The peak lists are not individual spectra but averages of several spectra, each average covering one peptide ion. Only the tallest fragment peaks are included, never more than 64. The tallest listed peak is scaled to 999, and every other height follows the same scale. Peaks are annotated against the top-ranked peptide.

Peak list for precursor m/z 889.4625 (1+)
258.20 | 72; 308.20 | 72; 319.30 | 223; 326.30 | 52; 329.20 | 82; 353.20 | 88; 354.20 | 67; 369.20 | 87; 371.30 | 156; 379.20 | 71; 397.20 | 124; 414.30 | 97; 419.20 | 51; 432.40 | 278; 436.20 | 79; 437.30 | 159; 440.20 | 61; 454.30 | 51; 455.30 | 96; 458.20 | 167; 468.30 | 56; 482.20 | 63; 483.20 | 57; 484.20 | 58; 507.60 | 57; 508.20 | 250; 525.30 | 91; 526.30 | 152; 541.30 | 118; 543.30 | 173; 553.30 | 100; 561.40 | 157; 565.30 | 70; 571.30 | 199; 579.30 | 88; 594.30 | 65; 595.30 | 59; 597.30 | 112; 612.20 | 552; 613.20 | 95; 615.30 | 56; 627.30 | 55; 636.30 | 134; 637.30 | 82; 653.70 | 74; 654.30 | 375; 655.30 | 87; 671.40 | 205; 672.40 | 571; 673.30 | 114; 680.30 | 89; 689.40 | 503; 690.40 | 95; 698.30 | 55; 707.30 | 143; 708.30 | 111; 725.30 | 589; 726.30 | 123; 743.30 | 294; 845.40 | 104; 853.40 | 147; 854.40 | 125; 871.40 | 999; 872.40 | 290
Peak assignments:
319.30 y3
329.20 b3
414.30 y4-H2O
432.40 y4
440.20 b4-H2O
458.20 b4
543.30 a5 or y5-H2O
553.30 b5-H2O
561.40 y5
571.30 b5
654.30 b6-H2O
655.30 b6-H2O isotope
671.40 y6-H2O
672.40 b6
673.30 b6 isotope
689.40 y6
690.40 y6 isotope
725.30 b7-H2O
726.30 b7-H2O isotope
871.40 precursor-H2O
Best match: AEQELTAK
ID confidence: 99%
Mods: none; Formula: C37H64N10O15; Bonds covered: 5 of 7

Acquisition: Species of origin: Escherichia coli. For these spectra the fragmentation method was CID. Low-resolution MS/MS; allow 0.5 m/z on fragment masses.